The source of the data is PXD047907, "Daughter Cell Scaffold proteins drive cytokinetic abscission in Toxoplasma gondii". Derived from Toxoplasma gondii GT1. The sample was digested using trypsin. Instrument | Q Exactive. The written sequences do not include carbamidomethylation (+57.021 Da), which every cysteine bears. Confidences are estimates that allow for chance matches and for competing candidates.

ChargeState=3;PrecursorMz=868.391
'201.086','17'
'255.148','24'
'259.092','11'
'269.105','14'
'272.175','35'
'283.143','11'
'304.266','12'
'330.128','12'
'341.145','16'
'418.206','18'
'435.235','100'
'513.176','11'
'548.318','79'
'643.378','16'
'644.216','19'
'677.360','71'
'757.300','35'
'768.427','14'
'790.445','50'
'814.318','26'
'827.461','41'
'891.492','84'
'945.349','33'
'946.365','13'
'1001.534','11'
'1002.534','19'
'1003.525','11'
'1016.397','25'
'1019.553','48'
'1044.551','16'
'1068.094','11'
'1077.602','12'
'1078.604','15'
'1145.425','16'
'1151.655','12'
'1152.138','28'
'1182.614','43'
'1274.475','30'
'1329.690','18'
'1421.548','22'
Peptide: MHEDMIGMAEEFYQTLELPYR
Match probability: 99%
Modifications: none | Bonds covered: 14 of 20 | Order not fixed by the main ion series: M1-H2, E3-D4, M8-A9, P19-R21
Annotated peaks: 201.086 = internal-AE, 259.092 = internal-EE, 269.105 = b2, 330.128 = internal-AEE, 418.206 = y3-NH3, 435.235 = y3, 513.176 = b4, 548.318 = y4, 644.216 = b5, 677.360 = y5, 757.300 = b6, 790.445 = y6, 814.318 = b7, 891.492 = y7, 1001.534 = y8-H2O, 1016.397 = b9, 1019.553 = y8, 1182.614 = y9, 1274.475 = b11, 1329.690 = y10, 1421.548 = b12